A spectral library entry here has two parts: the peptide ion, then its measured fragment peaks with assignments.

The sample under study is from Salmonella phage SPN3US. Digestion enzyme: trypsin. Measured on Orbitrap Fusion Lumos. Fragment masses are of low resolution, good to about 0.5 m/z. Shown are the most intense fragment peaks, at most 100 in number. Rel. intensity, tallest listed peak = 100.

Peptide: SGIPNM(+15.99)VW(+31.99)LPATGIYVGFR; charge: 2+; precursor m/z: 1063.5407
129.18 = 4,
130.21 = 5,
136.15 = 9 immonium Y,
147.22 = 5,
172.78 = 5,
175.03 = 13 y(1)+,
183.16 = 7,
186.10 = 6,
199.10 = 6,
201.11 = 4,
212.16 = 18,
215.14 = 5,
227.13 = 4,
228.18 = 5,
229.07 = 5,
244.18 = 4,
247.17 = 4,
261.10 = 6,
262.17 = 5,
272.17 = 5,
283.04 = 5,
284.08 = 4,
287.44 = 4,
288.20 = 23,
289.21 = 6,
295.22 = 6,
301.13 = 15,
327.20 = 8 a(4)+,
330.15 = 4,
341.21 = 5,
357.24 = 14,
358.11 = 7,
359.18 = 29,
361.17 = 4 y(3)-H2O+,
376.15 = 6,
379.19 = 13 y(3)+,
385.14 = 4,
389.24 = 5,
403.23 = 9,
411.24 = 5,
413.19 = 7,
419.22 = 7,
429.14 = 5,
430.19 = 11,
440.26 = 4,
441.24 = 5 a(5)+,
446.11 = 5,
458.18 = 18,
464.09 = 12,
465.21 = 6,
475.30 = 4,
478.32 = 6 y(4)+,
486.27 = 5,
516.21 = 8,
517.30 = 4,
555.31 = 4,
564.33 = 4,
577.08 = 4,
579.35 = 5,
584.27 = 6,
588.29 = 4,
599.24 = 5 b(6)-NH3+,
602.38 = 5,
604.33 = 4,
612.26 = 7,
627.14 = 5,
629.32 = 6,
641.20 = 12 y(5)+,
659.31 = 8,
676.25 = 17,
697.37 = 6,
700.30 = 8,
701.35 = 6,
703.31 = 5,
715.34 = 5 b(7)+,
725.39 = 7,
761.48 = 9,
789.36 = 10,
799.16 = 4,
811.47 = 12 y(7)+,
829.44 = 4,
899.45 = 6,
903.10 = 11,
912.41 = 11 y(8)+,
926.01 = 5,
927.23 = 5,
934.89 = 27 y(16)++,
983.37 = 4 y(9)+,
1027.46 = 4,
1031.43 = 4,
1054.59 = 5,
1080.52 = 100 y(10)+,
1081.49 = 13 y(10)+ 13C,
1155.56 = 6,
1156.56 = 6,
1193.51 = 16 y(11)+,
1385.56 = 4,
1394.61 = 7 y(12)-NH3+,
1411.53 = 12 y(12)+,
1510.63 = 5 y(13)+
Est. probability: 90%

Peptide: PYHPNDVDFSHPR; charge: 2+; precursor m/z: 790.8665
110.08 = 99 immonium H,
129.04 = 2,
136.18 = 11 immonium Y,
138.07 = 7,
141.14 = 3,
169.07 = 5,
175.09 = 4 y(1)+,
200.17 = 2,
204.19 = 5,
212.05 = 3,
233.11 = 16 a(2)+,
234.21 = 5,
235.10 = 12,
245.19 = 5,
250.12 = 2,
251.06 = 5,
255.16 = 3 y(2)-NH3+,
261.11 = 5 b(2)+,
272.17 = 11 y(2)+,
273.12 = 5,
278.10 = 6,
283.09 = 2,
284.02 = 4,
297.22 = 13,
301.04 = 13,
301.97 = 2,
311.14 = 5,
319.21 = 6,
327.18 = 2,
329.13 = 18,
330.12 = 3,
331.18 = 3,
354.27 = 3,
370.19 = 2,
380.22 = 4,
396.32 = 4,
398.12 = 66 b(3)+,
399.13 = 4 b(3)+ 13C,
409.07 = 3 y(3)+,
410.04 = 2,
412.18 = 2,
426.23 = 3,
446.12 = 4,
476.14 = 2,
479.30 = 3,
495.33 = 2,
496.20 = 4 y(4)+,
513.24 = 2,
517.67 = 2,
518.60 = 2,
532.73 = 2,
541.20 = 4,
545.32 = 2,
548.23 = 4,
559.22 = 3,
571.10 = 2,
583.47 = 3,
592.28 = 19 b(5)-NH3+ or y(10)++,
643.27 = 26 y(5)+,
644.32 = 2 y(5)+ 13C,
645.19 = 2,
649.33 = 6,
651.84 = 30 y(11)-H2O++,
652.91 = 4,
659.97 = 3,
660.88 = 31 y(11)++,
724.33 = 2 b(6)+,
734.34 = 2,
742.39 = 6,
747.41 = 4,
748.41 = 2,
757.17 = 2,
758.32 = 9 y(6)+,
773.40 = 3,
782.58 = 3,
857.30 = 18 y(7)+,
884.34 = 2,
894.37 = 2,
908.39 = 10,
912.33 = 4,
938.43 = 2 b(8)+,
954.43 = 2 y(8)-H2O+,
972.37 = 9 y(8)+,
985.57 = 2,
1007.41 = 6,
1026.48 = 2,
1069.47 = 3 y(9)-NH3+,
1086.29 = 13 y(9)+,
1087.12 = 5 y(9)+ 13C,
1088.22 = 2,
1118.39 = 3,
1135.37 = 2,
1164.56 = 2,
1165.50 = 4 y(10)-H2O+,
1166.43 = 9 y(10)-NH3+,
1183.47 = 100 y(10)+,
1184.37 = 16 y(10)+ 13C,
1185.18 = 2,
1303.55 = 3 y(11)-NH3+,
1320.56 = 4 y(11)+
Est. probability: 99%

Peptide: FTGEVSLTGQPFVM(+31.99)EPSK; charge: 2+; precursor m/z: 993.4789
110.16 = 19,
120.08 = 27,
129.10 = 27,
136.12 = 32,
147.17 = 26 y(1)+,
156.97 = 12,
159.12 = 16,
175.09 = 32,
183.16 = 20,
185.10 = 18,
186.06 = 15,
187.15 = 24,
200.16 = 15,
201.04 = 21,
213.12 = 22,
215.22 = 13,
221.21 = 18,
229.15 = 15,
245.18 = 12,
249.01 = 30 b(2)+,
262.19 = 13,
270.08 = 13,
285.12 = 14,
286.15 = 25,
288.06 = 49 b(3)-H2O+,
298.28 = 12,
301.11 = 13,
303.02 = 12,
313.07 = 14 y(3)-H2O+,
315.06 = 15,
326.06 = 21,
330.11 = 17,
331.10 = 46 y(3)+,
341.19 = 24,
344.09 = 13,
347.18 = 15,
348.18 = 15,
358.15 = 14,
359.11 = 20,
369.22 = 15,
371.27 = 13,
381.17 = 15,
382.17 = 13,
383.18 = 13,
385.21 = 23,
386.12 = 13,
387.21 = 27,
390.19 = 15,
415.23 = 14,
417.17 = 31 b(4)-H2O+,
426.16 = 16,
428.20 = 13,
430.23 = 16,
431.22 = 17,
435.21 = 27 b(4)+,
442.20 = 18,
443.15 = 13,
460.22 = 17 y(4)+,
465.20 = 13,
470.20 = 16,
471.12 = 17,
477.38 = 12,
486.29 = 12,
488.16 = 18,
489.26 = 16,
504.21 = 16,
506.21 = 14 a(5)+,
507.17 = 23,
512.24 = 12,
534.37 = 15,
537.21 = 16,
545.43 = 16,
546.41 = 13,
560.28 = 13,
569.26 = 13,
575.28 = 13,
603.30 = 12,
605.16 = 14 y(5)-H2O+,
608.21 = 16,
623.18 = 51 y(5)+,
636.24 = 30,
643.25 = 13,
666.18 = 14,
716.38 = 13,
722.29 = 14 y(6)+,
730.90 = 13,
741.25 = 14,
772.21 = 16,
789.39 = 24,
810.40 = 22,
888.29 = 15,
920.38 = 16,
929.47 = 50,
966.37 = 100 y(8)+,
967.40 = 15 y(8)+ 13C,
975.39 = 17,
976.44 = 13,
984.34 = 21 p-H2O++,
1151.41 = 33 y(10)+,
1252.51 = 17 y(11)+
Est. probability: 90%

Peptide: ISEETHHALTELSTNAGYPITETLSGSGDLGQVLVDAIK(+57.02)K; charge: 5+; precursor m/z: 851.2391
120.18 = 14,
129.08 = 16 y(1)-H2O+,
136.10 = 100 immonium Y,
147.06 = 19 y(1)+,
159.05 = 17,
169.13 = 14,
183.12 = 57,
186.15 = 31,
187.20 = 32,
201.16 = 16 b(2)+,
211.20 = 29,
213.20 = 22,
215.15 = 17,
231.10 = 19,
243.14 = 15,
284.29 = 15,
294.25 = 28,
299.22 = 15,
300.18 = 14,
312.16 = 35,
314.15 = 30 y(2)-H2O+,
332.26 = 57 y(2)+,
374.23 = 14,
385.15 = 18,
386.09 = 15,
399.17 = 16,
404.20 = 16,
413.16 = 21,
441.15 = 26 b(4)-H2O+,
445.19 = 32 y(3)+,
516.34 = 41 y(4)+,
517.27 = 18 y(4)+ 13C,
524.21 = 28,
525.27 = 17,
542.25 = 20 b(5)-H2O+,
555.38 = 14,
556.29 = 14,
560.42 = 19 b(10)++,
574.27 = 18,
615.78 = 29,
624.96 = 60 b(11)++,
631.32 = 50 y(5)+,
632.41 = 14 y(5)+ 13C,
655.24 = 14,
667.35 = 15,
681.32 = 24 b(12)++,
681.99 = 21,
703.23 = 15,
715.57 = 16,
716.35 = 17,
725.22 = 19,
730.39 = 49 y(6)+,
731.37 = 21 y(6)+ 13C,
750.50 = 26,
757.43 = 21,
766.50 = 42,
778.99 = 59 y(15)++,
781.38 = 14,
786.40 = 14,
793.83 = 15,
794.87 = 18,
813.51 = 17,
814.47 = 15,
822.24 = 39,
822.98 = 73,
823.87 = 28,
832.63 = 47 b(15)++ or b(23)+++,
842.52 = 18,
843.44 = 58 y(7)+,
844.44 = 27 y(7)+ 13C,
867.72 = 23,
868.34 = 45 b(16)++,
869.46 = 14,
878.70 = 30,
879.52 = 27,
887.54 = 29,
888.44 = 28,
896.26 = 60,
896.93 = 95,
905.33 = 16 b(8)+,
925.23 = 15,
926.05 = 15,
929.42 = 20,
930.26 = 15,
942.47 = 29 y(8)+,
943.53 = 20 y(8)+ 13C,
956.07 = 14,
960.29 = 14,
963.67 = 29,
964.48 = 28,
969.09 = 18,
969.91 = 14,
978.04 = 70 b(18)++,
978.90 = 34,
994.02 = 16 y(19)++,
1018.35 = 21 b(9)+,
1044.58 = 19 y(20)++,
1127.47 = 28,
1128.49 = 23,
1150.01 = 24
Est. probability: 90%

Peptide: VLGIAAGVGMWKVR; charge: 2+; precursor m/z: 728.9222
110.06 = 13,
120.14 = 15,
129.13 = 15,
130.09 = 9,
136.10 = 13,
141.13 = 26,
143.19 = 6,
147.18 = 12,
161.12 = 5,
169.11 = 90,
173.13 = 7,
175.13 = 10 y(1)+,
183.26 = 5,
185.16 = 6 a(2)+,
187.16 = 11,
197.14 = 8,
199.23 = 6,
201.16 = 8,
211.16 = 6,
212.14 = 8,
215.13 = 10,
225.22 = 5,
226.15 = 8,
227.18 = 5,
228.24 = 11,
229.25 = 7,
242.16 = 9 a(3)+,
243.25 = 5,
244.16 = 11,
254.17 = 6,
260.20 = 16,
261.18 = 11,
268.28 = 8,
273.19 = 6,
282.17 = 42,
301.13 = 8,
325.20 = 6,
337.26 = 6,
339.19 = 13,
341.22 = 7,
344.20 = 8,
355.25 = 7 a(4)+,
357.25 = 8,
358.20 = 6,
359.22 = 10,
365.25 = 88 b(4)-H2O+,
366.17 = 5 b(4)-H2O+ 13C,
371.18 = 6,
383.23 = 50 b(4)+,
398.06 = 5,
400.23 = 6,
408.25 = 8,
410.22 = 6,
414.26 = 5,
416.19 = 5,
418.36 = 5,
436.23 = 88 b(5)-H2O+,
437.25 = 6,
446.30 = 10,
454.18 = 30 b(5)+,
481.24 = 6,
483.26 = 6,
484.30 = 6,
497.53 = 5,
507.23 = 9 b(6)-H2O+,
511.18 = 5,
517.26 = 11,
525.29 = 28 b(6)+,
538.30 = 5,
553.19 = 7,
564.25 = 5 b(7)-H2O+,
566.30 = 6,
582.28 = 29 b(7)+,
583.25 = 6 b(7)+ 13C,
588.38 = 6 y(4)+,
615.42 = 14,
616.30 = 7,
618.40 = 10,
643.05 = 6,
653.39 = 7 a(8)+,
655.43 = 7,
657.34 = 6,
670.48 = 6,
675.36 = 37,
681.37 = 7 b(8)+,
696.58 = 7,
701.36 = 5 y(5)-H2O+,
711.22 = 8,
719.71 = 13 p-H2O++,
776.40 = 72 y(6)+,
777.33 = 6 y(6)+ 13C,
875.47 = 28 y(7)+,
914.50 = 7 y(8)-H2O+,
932.53 = 100 y(8)+,
933.47 = 9 y(8)+ 13C,
985.57 = 5,
1003.53 = 70 y(9)+,
1004.43 = 13 y(9)+ 13C,
1074.55 = 38 y(10)+,
1175.55 = 21
Est. probability: 90%